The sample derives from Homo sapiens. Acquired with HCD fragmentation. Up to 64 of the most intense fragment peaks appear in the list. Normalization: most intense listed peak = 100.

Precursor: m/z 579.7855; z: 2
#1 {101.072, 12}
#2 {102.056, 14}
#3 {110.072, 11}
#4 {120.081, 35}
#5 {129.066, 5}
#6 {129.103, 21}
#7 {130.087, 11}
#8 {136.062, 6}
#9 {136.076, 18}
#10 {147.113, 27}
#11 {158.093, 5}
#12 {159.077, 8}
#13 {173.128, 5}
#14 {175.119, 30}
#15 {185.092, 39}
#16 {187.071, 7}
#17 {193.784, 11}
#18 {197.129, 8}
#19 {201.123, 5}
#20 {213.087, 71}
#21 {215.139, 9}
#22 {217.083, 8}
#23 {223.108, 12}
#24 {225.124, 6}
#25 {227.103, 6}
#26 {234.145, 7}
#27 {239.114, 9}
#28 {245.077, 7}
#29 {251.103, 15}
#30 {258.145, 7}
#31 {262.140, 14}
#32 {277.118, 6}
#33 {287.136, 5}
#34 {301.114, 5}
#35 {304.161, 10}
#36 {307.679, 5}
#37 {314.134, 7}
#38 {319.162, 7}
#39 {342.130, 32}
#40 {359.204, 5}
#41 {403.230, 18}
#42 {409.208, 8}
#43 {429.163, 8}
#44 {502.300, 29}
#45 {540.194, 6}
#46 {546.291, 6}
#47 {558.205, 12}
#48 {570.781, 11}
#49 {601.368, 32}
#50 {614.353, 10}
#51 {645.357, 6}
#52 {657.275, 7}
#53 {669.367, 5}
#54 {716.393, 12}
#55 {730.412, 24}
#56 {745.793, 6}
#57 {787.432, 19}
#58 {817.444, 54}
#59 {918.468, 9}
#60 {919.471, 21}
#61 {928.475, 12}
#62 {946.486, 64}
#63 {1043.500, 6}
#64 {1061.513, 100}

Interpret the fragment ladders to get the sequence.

Precursor m/z 579.7855, charge 2+, neutral mass 1157.556 Da.

y series read C-terminus first; origin at water plus a proton (19.018):
y1 175.119: +156.101 = R
y2 304.161: +129.042 = E
y3 403.230: +99.069 = V
y4 502.300: +99.070 = V
y5 601.368: +99.068 = V
y6 730.412: +129.044 = E
y7 817.444: +87.032 = S
y8 946.486: +129.042 = E
y9 1061.513: +115.027 = D
Delta (MH+ - last y): 97.05 = P

Series: b; read from: N-terminus; start: a proton (1.007):
b2 213.087: +212.080 = a gap that could be D + P
b3 342.130: +129.043 = E
b4 429.163: +87.033 = S
b5 558.205: +129.042 = E
b6 657.275: +99.070 = V

The matched peptide reads PDESEVVVER and has a calculated mass of 1157.556 Da.

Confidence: 0.99
Peak labels:
mz,ion
102.06,E immonium
158.09,y1-17
175.12,y1
185.09,a2
213.09,b2
217.08,int ES
245.08,int DE
287.14,y2-17
304.16,y2
314.13,a3
342.13,b3
403.23,y3
429.16,b4
502.30,y4
540.19,b5-18
558.21,b5
570.78,precursor-18^2
601.37,y5
657.28,b6
730.41,y6
817.44,y7
928.48,y8-18
946.49,y8
1043.50,y9-18
1061.51,y9